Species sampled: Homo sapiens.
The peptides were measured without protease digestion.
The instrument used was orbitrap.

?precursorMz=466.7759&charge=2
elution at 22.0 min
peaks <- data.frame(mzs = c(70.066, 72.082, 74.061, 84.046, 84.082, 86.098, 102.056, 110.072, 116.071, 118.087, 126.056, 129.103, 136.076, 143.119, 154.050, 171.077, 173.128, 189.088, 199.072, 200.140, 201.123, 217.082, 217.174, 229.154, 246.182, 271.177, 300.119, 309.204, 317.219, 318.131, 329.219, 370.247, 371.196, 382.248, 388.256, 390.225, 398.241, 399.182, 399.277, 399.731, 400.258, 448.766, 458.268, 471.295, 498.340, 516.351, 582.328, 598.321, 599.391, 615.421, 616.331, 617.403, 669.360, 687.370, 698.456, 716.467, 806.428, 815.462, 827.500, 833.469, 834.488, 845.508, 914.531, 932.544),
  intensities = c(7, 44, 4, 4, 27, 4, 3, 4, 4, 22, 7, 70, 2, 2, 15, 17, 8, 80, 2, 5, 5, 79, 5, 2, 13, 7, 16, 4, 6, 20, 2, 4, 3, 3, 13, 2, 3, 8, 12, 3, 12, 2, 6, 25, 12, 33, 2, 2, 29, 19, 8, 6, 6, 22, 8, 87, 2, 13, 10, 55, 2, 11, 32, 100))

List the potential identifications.
SETVKAAKV
Probability correct: 0.99
Competing matches: nothing close

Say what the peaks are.
72.082 imm. V; 74.061 imm. T; 84.046 imm. E-18; 84.082 imm. K-17; 102.056 imm. E; 118.087 y1; 173.128 int. TV-28; 189.088 a2; 199.072 b2-18; 200.140 int. KA; 201.123 int. TV; 217.082 b2; 229.154 y2-17; 246.182 y2; 271.177 int. KAA; 300.119 b3-18; 317.219 y3; 318.131 b3; 329.219 int. TVK; 370.247 y4-18; 388.256 y4; 400.258 int. TVKA; 516.351 y5; 598.321 b6-18; 615.421 y6; 616.331 b6; 669.360 b7-18; 687.370 b7; 698.456 y7-18; 716.467 y7; 815.462 b8; 827.500 y8-18; 845.508 y8; 932.544 parent

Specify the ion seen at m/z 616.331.
The ion b6 accounts for m/z 616.331: the first 6 residues (SETVKA), charge 1+.

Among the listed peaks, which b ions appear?
b2, b3, b6, b7 and b8.